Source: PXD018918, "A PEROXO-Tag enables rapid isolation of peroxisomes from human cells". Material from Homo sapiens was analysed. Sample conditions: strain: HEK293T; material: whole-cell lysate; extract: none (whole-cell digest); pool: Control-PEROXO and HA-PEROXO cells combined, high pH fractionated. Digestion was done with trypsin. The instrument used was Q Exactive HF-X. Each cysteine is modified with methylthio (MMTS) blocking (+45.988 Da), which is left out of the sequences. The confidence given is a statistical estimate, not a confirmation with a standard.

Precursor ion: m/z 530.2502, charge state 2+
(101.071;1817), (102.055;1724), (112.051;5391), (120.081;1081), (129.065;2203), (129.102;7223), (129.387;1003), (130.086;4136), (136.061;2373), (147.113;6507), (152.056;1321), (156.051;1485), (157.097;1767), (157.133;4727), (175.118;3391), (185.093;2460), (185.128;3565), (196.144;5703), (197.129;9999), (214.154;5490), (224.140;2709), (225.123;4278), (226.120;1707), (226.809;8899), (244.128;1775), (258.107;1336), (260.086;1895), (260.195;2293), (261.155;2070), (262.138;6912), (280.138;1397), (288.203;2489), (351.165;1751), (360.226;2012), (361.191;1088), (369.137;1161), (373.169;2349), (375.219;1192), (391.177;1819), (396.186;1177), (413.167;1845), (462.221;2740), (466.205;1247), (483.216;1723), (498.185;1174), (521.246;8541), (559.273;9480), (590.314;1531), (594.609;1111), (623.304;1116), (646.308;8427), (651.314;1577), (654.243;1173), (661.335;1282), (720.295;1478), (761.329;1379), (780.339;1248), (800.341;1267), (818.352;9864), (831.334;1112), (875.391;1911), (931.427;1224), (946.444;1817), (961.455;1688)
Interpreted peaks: 147.113 y1 | 262.138 y2 | 391.177 y3 | 462.221 y4 | 559.273 y5 | 280.138 y5++ | 646.308 y6 | 761.329 y7 | 818.352 y8 | 931.427 y9 | 129.102 y1-H2O | 130.086 y1-NH3 | 244.128 y2-H2O | 373.169 y3-H2O | 800.341 y8-H2O | 224.140 b2-H2O | 225.123 b2-NH3 | 396.186 b4-H2O | 483.216 b5-H2O | 651.314 b7-H2O | 780.339 b8-H2O | 101.071 a1 | 214.154 a2 | 521.246 parent-H2O++ | 157.097 internal-SP-CO | 185.093 internal-SP | 260.086 internal-GDS | 413.167 internal-PAED | 102.055 immonium E
Leading candidate: QLGDSPAEDK, probability 99%
Modified residues: none; Theoretical neutral mass: 1058.4880 Da; Bond coverage: 9 of 9; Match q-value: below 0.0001; Protein's organism: Homo sapiens; Neutral mass: 1058.486 Da; Order not fixed by the main ion series: none